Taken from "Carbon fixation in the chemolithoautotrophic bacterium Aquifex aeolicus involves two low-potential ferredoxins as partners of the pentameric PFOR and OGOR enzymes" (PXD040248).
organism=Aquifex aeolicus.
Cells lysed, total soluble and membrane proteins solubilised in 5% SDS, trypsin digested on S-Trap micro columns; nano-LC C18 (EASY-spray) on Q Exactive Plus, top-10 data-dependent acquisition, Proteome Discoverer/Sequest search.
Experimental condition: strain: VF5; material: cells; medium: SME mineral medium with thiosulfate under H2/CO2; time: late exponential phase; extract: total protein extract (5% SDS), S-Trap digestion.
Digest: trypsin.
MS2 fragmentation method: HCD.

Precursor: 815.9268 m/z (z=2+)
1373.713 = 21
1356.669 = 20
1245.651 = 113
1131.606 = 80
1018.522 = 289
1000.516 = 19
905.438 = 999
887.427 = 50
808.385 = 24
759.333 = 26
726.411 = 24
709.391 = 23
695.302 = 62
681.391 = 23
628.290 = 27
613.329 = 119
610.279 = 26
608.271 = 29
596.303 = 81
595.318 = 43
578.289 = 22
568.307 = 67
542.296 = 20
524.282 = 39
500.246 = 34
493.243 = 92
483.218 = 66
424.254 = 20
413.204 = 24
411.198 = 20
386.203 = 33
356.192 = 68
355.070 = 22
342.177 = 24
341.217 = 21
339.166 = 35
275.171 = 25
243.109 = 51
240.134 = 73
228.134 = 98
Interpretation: ASVQNLIPLSDGSAMK
Est. probability: 0.99
PTMs: none | Calculated mass: 1629.8396 Da | Bond coverage: 9 of 15 | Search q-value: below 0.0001 | Taxon: Aquifex aeolicus
Peak labels: y5 493.24 | y6 608.27 | y7 695.30 | y8 808.39 | y9 905.44 | y10 1018.52 | y11 1131.61 | y12 1245.65 | y13 1373.71 | b4 386.20 | b5 500.25 | b6 613.33 | b7 726.41 | y9-H2O 887.43 | y10-H2O 1000.52 | y13-NH3 1356.67 | b3-H2O 240.13 | b5-NH3 483.22 | b6-H2O 595.32 | b6-NH3 596.30 | b7-NH3 709.39 | VQ internal 228.13 | QN internal 243.11 | NLI internal 341.22 | VQN internal 342.18 | QNL internal 356.19 | PLSD internal 413.20